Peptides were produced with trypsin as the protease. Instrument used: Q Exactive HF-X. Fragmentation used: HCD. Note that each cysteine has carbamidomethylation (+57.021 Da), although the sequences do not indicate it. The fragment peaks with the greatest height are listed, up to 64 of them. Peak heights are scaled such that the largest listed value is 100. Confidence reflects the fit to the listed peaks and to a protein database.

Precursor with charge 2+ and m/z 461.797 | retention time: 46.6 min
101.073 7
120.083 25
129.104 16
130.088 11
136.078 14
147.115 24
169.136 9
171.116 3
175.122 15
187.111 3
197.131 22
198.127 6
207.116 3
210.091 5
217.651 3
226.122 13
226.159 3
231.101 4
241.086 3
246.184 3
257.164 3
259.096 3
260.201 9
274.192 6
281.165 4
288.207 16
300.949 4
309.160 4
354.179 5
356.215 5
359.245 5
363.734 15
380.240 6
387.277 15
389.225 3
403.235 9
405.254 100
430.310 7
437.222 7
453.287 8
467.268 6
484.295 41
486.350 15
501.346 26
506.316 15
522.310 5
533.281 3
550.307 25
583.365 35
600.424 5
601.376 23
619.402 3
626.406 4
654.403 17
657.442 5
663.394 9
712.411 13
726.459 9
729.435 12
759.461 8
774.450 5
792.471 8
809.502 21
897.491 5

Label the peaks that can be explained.
147.115 is y1, 260.201 is y2, 809.502 is y7, 405.254 is y7++, 171.116 is b2, 550.307 is b5, 663.394 is b6, 129.104 is y1-H2O, 130.088 is y1-NH3, 792.471 is y7-NH3, 522.310 is a5, 453.287 is p-NH3++, 437.222 is int. GELH

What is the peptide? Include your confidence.
#1 IGELHILK (90%)

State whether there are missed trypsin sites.
The peptide contains none.